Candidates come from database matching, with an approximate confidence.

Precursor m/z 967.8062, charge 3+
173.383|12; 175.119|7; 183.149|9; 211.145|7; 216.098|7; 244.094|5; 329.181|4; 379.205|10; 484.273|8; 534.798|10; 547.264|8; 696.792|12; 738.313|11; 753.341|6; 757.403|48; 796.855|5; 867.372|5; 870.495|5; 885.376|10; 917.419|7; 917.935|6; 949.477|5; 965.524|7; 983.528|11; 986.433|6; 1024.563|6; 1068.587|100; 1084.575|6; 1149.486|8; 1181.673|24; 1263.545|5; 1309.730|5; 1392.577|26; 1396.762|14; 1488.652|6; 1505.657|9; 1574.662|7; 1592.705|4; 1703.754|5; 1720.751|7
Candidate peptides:
  SYSPTW[Oxidation]FTYNELSQITPLPIAWDR 60%
  SYSP[Oxidation]TWFTYNELSQITPLPIAWDR 10%
Measured neutral mass: 2900.397 Da
Fragment annotation (best match): 175.12 -> y_1; 183.15 -> int. PL-CO; 211.15 -> int. PL; 216.10 -> int. SQ; 244.09 -> int. NE; 329.18 -> int. LSQ; 379.21 -> y_6(2+); 484.27 -> y_8(2+); 534.80 -> y_9(2+); 547.26 -> y_4; 738.31 -> b_6; 757.40 -> y_6; 867.37 -> b_7-H2O; 870.50 -> y_7; 885.38 -> b_7; 986.43 -> b_8; 1068.59 -> y_9; 1149.49 -> b_9; 1181.67 -> y_10; 1263.55 -> b_10; 1309.73 -> y_11; 1392.58 -> b_11; 1396.76 -> y_12; 1488.65 -> b_12-NH3; 1505.66 -> b_12; 1592.71 -> b_13; 1720.75 -> b_14

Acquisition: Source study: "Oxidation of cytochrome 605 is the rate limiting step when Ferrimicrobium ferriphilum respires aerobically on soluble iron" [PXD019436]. Taxonomy: Ferrimicrobium acidiphilum DSM 19497. The sample: strain: DSM 19497; material: cells. Protease: trypsin. MS instrument: Orbitrap Fusion | fragmentation: HCD.